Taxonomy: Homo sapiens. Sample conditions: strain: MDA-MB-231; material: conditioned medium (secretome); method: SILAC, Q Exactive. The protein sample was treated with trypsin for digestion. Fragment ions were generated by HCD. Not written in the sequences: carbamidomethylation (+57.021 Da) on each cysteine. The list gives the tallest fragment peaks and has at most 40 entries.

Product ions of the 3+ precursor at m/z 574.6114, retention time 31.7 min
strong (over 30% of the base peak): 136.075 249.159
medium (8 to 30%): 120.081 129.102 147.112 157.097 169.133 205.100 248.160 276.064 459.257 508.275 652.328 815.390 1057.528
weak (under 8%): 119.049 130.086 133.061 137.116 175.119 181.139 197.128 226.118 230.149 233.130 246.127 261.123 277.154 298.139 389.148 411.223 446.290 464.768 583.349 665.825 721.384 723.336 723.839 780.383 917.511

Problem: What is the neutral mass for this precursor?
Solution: Applying (m/z − 1.00728) × 3 yields 1720.812 Da.

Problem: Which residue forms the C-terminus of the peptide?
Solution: The residue is lysine (K).

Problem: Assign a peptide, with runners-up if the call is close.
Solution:
#1 YLDCINKYGSPYTK (confidence 99%)

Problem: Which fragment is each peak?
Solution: 147.112 is y1, 248.160 is y2, 411.223 is y3, 508.275 is y4, 652.328 is y6, 815.390 is y7, 1057.528 is y9, 665.825 is y11^2+, 723.336 is y12^2+, 277.154 is b2, 129.102 is y1-H2O, 130.086 is y1-NH3, 230.149 is y2-H2O, 246.127 is y4-NH3^2+, 249.159 is a2, 233.130 is int(PY-CO), 261.123 is int(PY), 276.064 is int(DC), 389.148 is int(LDC), 136.075 is imm Y, 723.839 is y12^2+ 13C

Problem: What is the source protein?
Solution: Growth arrest-specific protein 6 (GAS6, Q14393), residues 92 to 105.